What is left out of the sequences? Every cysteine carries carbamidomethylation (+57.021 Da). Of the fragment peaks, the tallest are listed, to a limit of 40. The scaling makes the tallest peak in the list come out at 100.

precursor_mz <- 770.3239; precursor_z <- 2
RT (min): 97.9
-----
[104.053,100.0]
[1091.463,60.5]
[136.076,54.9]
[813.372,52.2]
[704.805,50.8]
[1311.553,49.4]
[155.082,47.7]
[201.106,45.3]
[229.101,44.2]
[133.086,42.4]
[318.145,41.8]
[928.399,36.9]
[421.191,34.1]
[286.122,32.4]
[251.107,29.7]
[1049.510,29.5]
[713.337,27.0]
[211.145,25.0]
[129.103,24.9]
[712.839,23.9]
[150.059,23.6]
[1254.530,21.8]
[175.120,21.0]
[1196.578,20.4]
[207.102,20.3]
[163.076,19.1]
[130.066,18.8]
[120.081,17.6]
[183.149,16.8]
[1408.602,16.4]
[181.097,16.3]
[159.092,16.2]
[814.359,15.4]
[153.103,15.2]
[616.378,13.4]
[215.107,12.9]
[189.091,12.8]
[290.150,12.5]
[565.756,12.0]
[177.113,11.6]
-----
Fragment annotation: y1 +M at 150.059 | y2 +T at 251.107 | y6 at 813.372 | y7 +D at 928.399 | y8 +Y at 1091.463 | y9 +Y at 1254.530 | y10 +G at 1311.553 | y11 +P at 1408.602 | y11^2 at 704.805 | b2 +MP at 229.101 | b3 +G at 286.122 | a2 at 201.106 | internal PG at 155.082 | internal PGY at 318.145 | imm M at 104.053 | imm Y at 136.076 | imm W at 159.092
Candidates, best first:
#1 MPGYYDGRYWTM	very strong
Molecular formula: C71H94N16O19S2; Cleavages seen: 8 of 11; Precursor neutral mass: 1538.633 Da; Peptide ends: one end was not made by the enzyme; Order not shown by the fragments: G7-W10

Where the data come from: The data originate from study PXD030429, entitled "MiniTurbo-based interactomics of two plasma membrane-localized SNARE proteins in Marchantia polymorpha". The biological source of the sample is Marchantia polymorpha. Cleavage enzyme: trypsin. Mass spectrometer Q Exactive, fragmentation HCD.